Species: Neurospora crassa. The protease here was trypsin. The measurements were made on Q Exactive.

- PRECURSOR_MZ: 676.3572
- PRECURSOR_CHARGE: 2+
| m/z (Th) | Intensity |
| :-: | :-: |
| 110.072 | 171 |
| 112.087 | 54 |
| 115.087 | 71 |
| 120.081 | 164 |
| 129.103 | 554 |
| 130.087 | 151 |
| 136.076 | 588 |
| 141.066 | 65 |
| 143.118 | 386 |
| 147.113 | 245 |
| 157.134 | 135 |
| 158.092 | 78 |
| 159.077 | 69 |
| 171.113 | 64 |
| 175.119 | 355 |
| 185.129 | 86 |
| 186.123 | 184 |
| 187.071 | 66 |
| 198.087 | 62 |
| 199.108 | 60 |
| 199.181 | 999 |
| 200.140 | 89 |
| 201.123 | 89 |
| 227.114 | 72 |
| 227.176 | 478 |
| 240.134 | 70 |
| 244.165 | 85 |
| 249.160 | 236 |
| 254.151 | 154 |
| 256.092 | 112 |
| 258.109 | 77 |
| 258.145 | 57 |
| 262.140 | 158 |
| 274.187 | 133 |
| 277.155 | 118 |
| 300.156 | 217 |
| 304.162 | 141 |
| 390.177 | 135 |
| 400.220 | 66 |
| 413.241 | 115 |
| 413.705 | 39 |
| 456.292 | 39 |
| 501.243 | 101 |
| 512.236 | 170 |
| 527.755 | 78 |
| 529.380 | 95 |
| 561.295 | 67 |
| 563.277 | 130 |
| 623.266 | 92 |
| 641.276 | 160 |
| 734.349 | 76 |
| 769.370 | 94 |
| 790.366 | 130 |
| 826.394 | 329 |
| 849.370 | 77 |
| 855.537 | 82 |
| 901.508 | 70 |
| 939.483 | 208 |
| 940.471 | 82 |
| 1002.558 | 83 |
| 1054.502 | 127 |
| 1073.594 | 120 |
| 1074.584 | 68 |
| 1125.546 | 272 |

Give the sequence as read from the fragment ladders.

Precursor m/z = 676.3572, charge = 2+, neutral mass = 1350.700 Da.

Series: y; read from: C-terminus; start: water plus a proton (19.018):
y1 147.113: +128.095 = K
y2 262.140: +115.027 = D
y4 512.236: +250.096 = a gap that fits S + Y (order open)
y5 641.276: +129.040 = E
y6 769.370: +128.094 = K
y7 826.394: +57.024 = G
y8 939.483: +113.089 = L/I
y9 1054.502: +115.019 = D
y10 1125.546: +71.044 = A
Last y -> MH+ (whole peptide): 226.16 = a gap consistent with L/I + L/I

b series from the N-terminal end, starting value H+ (1.007):
b2 227.176: +226.169 = a gap consistent with L/I + L/I
b? 413.241: +186.065 = a gap that fits W, or A + D, or E + G (order open)

Combined: <gap 226.169>ADLGKE<gap 250.096>DK. These steps give only the mass of each gap. L = Leu or Ile.

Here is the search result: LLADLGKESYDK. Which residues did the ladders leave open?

LL weighs 226.168, for the gap of 226.169.
SY weighs 250.095, for the gap of 250.096.
Peptide mass: 1350.703 Da (calculated).

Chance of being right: 99%
Ions assigned: 129.103 y1-H2O, 130.087 y1-NH3, 136.076 imm Y, 143.118 int(LG-CO), 147.113 y1, 157.134 int(LA-CO), 159.077 int(AD-CO), 171.113 int(LG), 185.129 int(LA), 186.123 int(GK), 187.071 int(AD), 199.181 a2, 227.176 b2, 240.134 int(KE-H2O), 258.145 int(KE), 262.140 y2, 300.156 int(LAD), 413.241 b4, 413.705 y7++, 512.236 y4, 527.755 y9++, 563.277 y10++, 623.266 y5-H2O, 641.276 y5, 769.370 y6, 826.394 y7, 939.483 y8, 1054.502 y9, 1125.546 y10